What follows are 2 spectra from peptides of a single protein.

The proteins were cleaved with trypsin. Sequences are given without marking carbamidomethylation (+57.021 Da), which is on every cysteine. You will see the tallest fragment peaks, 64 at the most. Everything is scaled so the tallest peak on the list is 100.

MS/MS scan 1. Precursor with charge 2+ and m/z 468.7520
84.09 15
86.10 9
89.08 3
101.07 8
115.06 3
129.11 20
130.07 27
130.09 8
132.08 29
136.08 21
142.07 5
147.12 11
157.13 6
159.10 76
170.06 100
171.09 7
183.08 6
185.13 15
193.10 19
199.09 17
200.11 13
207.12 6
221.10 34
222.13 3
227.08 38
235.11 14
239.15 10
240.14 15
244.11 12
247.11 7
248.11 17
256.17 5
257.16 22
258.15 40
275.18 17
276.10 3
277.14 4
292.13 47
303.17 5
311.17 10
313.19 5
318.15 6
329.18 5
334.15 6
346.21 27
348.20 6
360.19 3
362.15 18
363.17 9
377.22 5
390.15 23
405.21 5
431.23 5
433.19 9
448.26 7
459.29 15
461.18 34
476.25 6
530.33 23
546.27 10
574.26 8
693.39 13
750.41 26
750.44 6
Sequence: WGYALAQK [99%]
Fragment ions: y2-NH3 (258.15), y3 (346.21), y7 (750.41), y5 (530.33), y2-H2O (257.16), y2 (275.18), y4 (459.29), y6 (693.39), b2 (244.11), y3-NH3 (329.18)

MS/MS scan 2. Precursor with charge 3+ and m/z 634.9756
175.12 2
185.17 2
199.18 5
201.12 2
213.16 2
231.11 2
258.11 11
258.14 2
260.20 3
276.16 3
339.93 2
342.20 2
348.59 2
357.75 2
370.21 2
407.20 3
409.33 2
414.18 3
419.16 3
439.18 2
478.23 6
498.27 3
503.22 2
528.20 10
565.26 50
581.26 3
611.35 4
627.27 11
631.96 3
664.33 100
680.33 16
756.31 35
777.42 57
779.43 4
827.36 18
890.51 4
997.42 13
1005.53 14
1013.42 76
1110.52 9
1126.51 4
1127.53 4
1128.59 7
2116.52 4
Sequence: HM(ox)GWVEAADLIVSAMEK [98%]
Fragment ions: y6 (664.33), b9 (1013.42), y7 (777.42), y5 (565.26), b6 (756.31), b7 (827.36), y9 (1005.53), b5 (627.27), AAD internal (258.11), b4 (528.20), y4 (478.23), b10 (1126.51), y8 (890.51), y3 (407.20), SAME internal (419.16), y2 (276.16), b7++ (414.18), y2-H2O (258.14), IV internal (213.16), DLI internal (342.20), IV-CO internal (185.17)

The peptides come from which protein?
Isocitrate dehydrogenase [NADP] (icd, P56063, Helicobacter pylori).

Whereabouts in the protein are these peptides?
WGYALAQK (253-260), HMGWVEAADLIVSAMEK (375-391).

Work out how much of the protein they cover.
Residues covered: 25; residues in the protein: 425; coverage: 6%.